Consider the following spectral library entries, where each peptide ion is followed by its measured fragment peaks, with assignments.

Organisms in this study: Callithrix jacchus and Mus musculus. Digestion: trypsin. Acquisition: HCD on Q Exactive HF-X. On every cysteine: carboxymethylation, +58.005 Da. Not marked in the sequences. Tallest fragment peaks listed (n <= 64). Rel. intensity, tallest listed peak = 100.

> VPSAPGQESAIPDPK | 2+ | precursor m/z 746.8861
110.0714 3
129.1019 23 y1-H2O
130.0863 3 y1-NH3
147.1122 9 y1
155.0812 2 internal PG
157.0970 2 internal PS-CO
167.0807 5 internal PS-H2O
169.1329 11 a2
175.1183 3
183.1492 3
185.0922 7 internal PS
197.1281 11 b2
210.1229 2
213.9843 4
226.1543 12 y2-H2O
238.1178 16 internal PSA-H2O
244.1430 2
244.1648 100 y2
251.1503 2
256.1288 15 internal PSA
266.1496 5 b3-H2O
283.1395 6 internal PGQ
284.1603 7 b3
304.1932 2
309.1910 3
327.2010 11 a4
337.1856 9 b4-H2O
355.1975 12 b4
412.1812 7 internal PGQE
443.2211 2
444.2265 2
456.2434 21 y4
499.2108 2 internal PGQES
552.2384 3
569.3250 2 y5
569.7871 3 y11(2+)
570.2423 6
655.3361 3
665.3187 2
666.3036 3
683.3331 16
697.3436 3 y14(2+)
727.3945 4 y7
729.3447 3
730.3359 2
754.3599 3
823.9272 2
856.4419 3 y8
895.4147 16
911.4504 2
920.4146 2
924.4256 2 b10
938.4605 5
939.4422 2
966.4421 2
1037.5090 4 b11
1041.5197 3 y10
1138.5702 19 y11
1140.5581 2
1150.5372 4
1209.6029 2 y12
1233.5638 2
1249.6018 4 b13
1296.6411 4 y13
Est. probability: 99%

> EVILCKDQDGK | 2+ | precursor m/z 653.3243
101.0712 13 immonium Q
102.0552 31 a1
104.0533 12
110.0713 33
112.0508 23
120.0805 23
122.0815 27
129.1026 59 y1-H2O
130.0858 13 y1-NH3
135.2305 13
136.0618 90
136.0756 70
144.0634 21
147.1128 35 y1
156.9485 15
175.1192 72
183.1124 23
186.1237 14 y2-H2O
197.1290 16
199.1807 19
201.0873 22
201.1235 100 a2
204.1339 58 y2
211.1074 20 b2-H2O
213.8064 21
213.8307 59
215.1383 36
225.1228 20
226.1201 15
229.1180 99 b2
243.1330 14
244.1322 15
249.1590 57
261.1561 21
262.1562 16
265.1352 13
277.1540 36
303.1710 17
304.2140 35
319.1631 12 y3
324.1936 15 b3-H2O
342.2026 35 b3
354.1636 17
380.1278 22
383.2190 25
433.2155 13
562.2453 21 y5
599.2753 13
635.3163 24
636.2892 18
644.3270 14
729.3807 26
730.4031 13
787.3615 34
851.3588 65 y7
858.4048 24
861.3640 27
862.3664 47
959.4398 15
964.4298 46 y8
965.4453 15
1030.4918 18
1072.3676 16
1077.5234 23 y9
Est. probability: 99%

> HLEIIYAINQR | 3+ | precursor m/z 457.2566
98.0600 7
101.0710 6 immonium Q
102.0550 8 immonium E
104.0527 9
110.0714 35 immonium H
119.0490 5
120.0806 59
129.1021 32
130.0650 7
130.0860 7
136.0754 74 immonium Y
141.1019 6
147.1122 14
157.0605 7
157.1325 10
159.0914 18
173.1283 6
175.0716 5
175.1187 34 y1
183.1487 10
185.1279 4
199.1800 84
201.1230 7
203.0652 5
207.1127 8
211.1435 6
216.0966 10
223.1542 7 a2
227.1749 63
233.1643 22
244.1645 5
248.1593 6
251.1496 20 b2
254.1491 7
272.1741 8
286.1487 5 y2-NH3
288.2013 5
300.1709 6
303.1772 6 y2
304.2131 9
330.1415 5
342.1828 5
362.1813 10 b3-H2O
380.1914 12 b3
390.2087 28
395.2290 5
400.1912 5 y3-NH3
417.2184 20 y3
435.2683 4
465.2791 5 a4
493.2751 29 b4
530.3026 22 y4
550.2956 5
576.2877 63
601.3401 25 y5
606.3604 14 b5
652.3603 11
660.3585 6
689.3712 100
714.4523 6
764.4034 13 y6
769.4160 4 b6
773.4231 7
802.4569 16
Est. probability: 99%